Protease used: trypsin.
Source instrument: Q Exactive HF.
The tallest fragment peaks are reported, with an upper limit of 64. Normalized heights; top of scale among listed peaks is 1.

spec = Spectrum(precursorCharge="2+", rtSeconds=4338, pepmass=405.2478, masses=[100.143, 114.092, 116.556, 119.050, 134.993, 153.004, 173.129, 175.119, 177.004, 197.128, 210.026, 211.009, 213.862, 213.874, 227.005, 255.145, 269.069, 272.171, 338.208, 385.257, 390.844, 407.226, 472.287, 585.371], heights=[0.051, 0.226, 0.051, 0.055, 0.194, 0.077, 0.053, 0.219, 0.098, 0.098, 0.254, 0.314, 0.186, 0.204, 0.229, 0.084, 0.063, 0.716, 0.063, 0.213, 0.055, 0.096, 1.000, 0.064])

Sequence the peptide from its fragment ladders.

The precursor has m/z 405.2478 and charge 2+, which gives a neutral mass of 808.481 Da.

Starting from water plus a proton (19.018), the y series reads from the C-terminus:
y1 175.119: +156.101 = R
y2 272.171: +97.052 = P
y3 385.257: +113.086 = L/I
y4 472.287: +87.030 = S
y5 585.371: +113.084 = L/I
From the last y ion to the intact peptide (MH+): 224.12 = a stretch of undetermined residues

These singly charged ions give only part of the sequence: <gap 224.12>LSLPR. L = Leu or Ile.

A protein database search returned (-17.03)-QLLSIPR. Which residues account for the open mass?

Gap 224.12 -> (-17.03)-QL (224.116)
Its calculated mass is 808.481 Da, and the precursor gives 808.481.

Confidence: high, 99%
Peaks accounted for: y4 472.29, y2 272.17, y1 175.12, y3 385.26, a2 197.13, b4-H2O 407.23, y2-NH3 255.15, y5 585.37, b3 338.21